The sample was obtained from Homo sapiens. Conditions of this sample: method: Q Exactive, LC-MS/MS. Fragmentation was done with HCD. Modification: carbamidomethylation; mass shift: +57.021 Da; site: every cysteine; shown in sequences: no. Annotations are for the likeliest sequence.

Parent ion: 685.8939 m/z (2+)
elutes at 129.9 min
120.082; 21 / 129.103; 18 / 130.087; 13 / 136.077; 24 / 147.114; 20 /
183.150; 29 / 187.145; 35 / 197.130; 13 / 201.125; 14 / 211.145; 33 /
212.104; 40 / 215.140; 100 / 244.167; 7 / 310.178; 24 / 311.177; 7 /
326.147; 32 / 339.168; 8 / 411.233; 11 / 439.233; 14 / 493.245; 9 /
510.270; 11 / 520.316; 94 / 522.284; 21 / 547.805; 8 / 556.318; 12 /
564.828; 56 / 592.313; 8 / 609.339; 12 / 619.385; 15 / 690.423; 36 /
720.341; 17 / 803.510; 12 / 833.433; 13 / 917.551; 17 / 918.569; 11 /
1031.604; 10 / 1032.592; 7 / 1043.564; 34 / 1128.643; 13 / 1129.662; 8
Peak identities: y1 147.114, y2 310.178, y4 520.316, y5 619.385, y6 690.423, y7 803.510, y8 917.551, y9 1031.604, y10 1128.643, y10(2+) 564.828, y1-H2O 129.103, y1-NH3 130.087, y10-NH3(2+) 556.318, a2 215.140, internal IP-CO 183.150, internal VP 197.130, internal IP 211.145, internal PN 212.104, internal PNN 326.147, internal IPNN 439.233, internal PNNLA 510.270, internal PNNLAV 609.339, immonium Y 136.077
ID: Q[+0.9840]IPNNLAVPLYK
Estimated probability: 0.98
Modifications: deamidation on Q1; Formula: C64H103N15O18; Matched intensity: 73%; Protein: Carbamoyl-phosphate synthase [ammonia], mitochondrial (CPS1, P31327); Residues: 1059-1070; Organism: Homo sapiens; Neutral mass: 1369.773 Da; Stretches of unproven order: Q1-I2, P9-L10